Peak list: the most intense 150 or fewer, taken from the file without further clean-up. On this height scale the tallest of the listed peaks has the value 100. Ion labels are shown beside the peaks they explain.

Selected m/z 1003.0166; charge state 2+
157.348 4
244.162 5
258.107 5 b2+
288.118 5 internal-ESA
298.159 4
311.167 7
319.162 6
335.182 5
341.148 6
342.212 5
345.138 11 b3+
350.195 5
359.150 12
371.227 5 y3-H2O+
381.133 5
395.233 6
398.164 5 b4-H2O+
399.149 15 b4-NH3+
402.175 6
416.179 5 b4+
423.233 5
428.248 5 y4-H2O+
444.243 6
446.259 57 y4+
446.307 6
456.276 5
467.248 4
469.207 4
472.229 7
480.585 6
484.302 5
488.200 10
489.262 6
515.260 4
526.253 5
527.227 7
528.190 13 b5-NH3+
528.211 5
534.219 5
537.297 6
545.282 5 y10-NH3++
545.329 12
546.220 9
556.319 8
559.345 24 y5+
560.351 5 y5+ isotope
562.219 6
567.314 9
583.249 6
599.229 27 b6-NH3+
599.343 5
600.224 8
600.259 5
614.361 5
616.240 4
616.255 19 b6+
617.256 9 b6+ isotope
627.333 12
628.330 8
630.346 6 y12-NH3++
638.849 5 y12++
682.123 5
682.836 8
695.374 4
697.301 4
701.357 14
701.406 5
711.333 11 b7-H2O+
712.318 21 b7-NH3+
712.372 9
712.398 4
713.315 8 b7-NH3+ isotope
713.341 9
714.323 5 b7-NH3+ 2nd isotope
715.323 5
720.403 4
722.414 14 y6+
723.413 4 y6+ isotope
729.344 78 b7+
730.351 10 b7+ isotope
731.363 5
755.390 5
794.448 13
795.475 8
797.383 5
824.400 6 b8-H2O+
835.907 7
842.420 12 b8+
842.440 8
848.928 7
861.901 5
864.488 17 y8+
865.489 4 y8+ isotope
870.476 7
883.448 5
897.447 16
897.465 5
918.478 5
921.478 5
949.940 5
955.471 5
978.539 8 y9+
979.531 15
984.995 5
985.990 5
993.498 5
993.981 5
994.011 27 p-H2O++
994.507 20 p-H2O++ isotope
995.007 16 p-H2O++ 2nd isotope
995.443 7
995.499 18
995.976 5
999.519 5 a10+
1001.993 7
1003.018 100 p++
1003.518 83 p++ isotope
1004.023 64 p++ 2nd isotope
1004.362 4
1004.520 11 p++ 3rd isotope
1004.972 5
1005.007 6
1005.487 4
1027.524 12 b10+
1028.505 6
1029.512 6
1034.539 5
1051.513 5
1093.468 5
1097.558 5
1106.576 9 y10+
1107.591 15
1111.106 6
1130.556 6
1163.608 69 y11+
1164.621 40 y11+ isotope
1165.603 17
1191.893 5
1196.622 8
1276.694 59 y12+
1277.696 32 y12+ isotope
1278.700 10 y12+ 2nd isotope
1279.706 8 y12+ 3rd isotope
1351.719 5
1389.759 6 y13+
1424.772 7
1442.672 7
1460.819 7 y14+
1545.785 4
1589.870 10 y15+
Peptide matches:
1) QESAEAILGQNAAYLGELK (99%)
Mods: none
Molecular formula: C87H141N23O31
Monoisotopic mass: 2004.0164 Da
Explained intensity: 60%
Bonds covered: 13 of 18
Protein match: Replication protein A 70 kDa DNA-binding subunit (RPA1, P27694)
Residues: 533-551
Organism: Homo sapiens
Precursor neutral mass: 2004.019 Da
Cleavage: one end was not made by the enzyme
Order not fixed by the main ion series: Q1-E2, G16-K19

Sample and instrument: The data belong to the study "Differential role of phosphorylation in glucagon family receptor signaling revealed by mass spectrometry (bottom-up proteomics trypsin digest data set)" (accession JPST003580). Origin (species): Homo sapiens. Conditions of this sample: strain: FreeStyle 293-F; material: cells; treatment: biotinylated GCGR antagonist; dose: 1 µM; time: 10 min. Digestion enzyme: trypsin.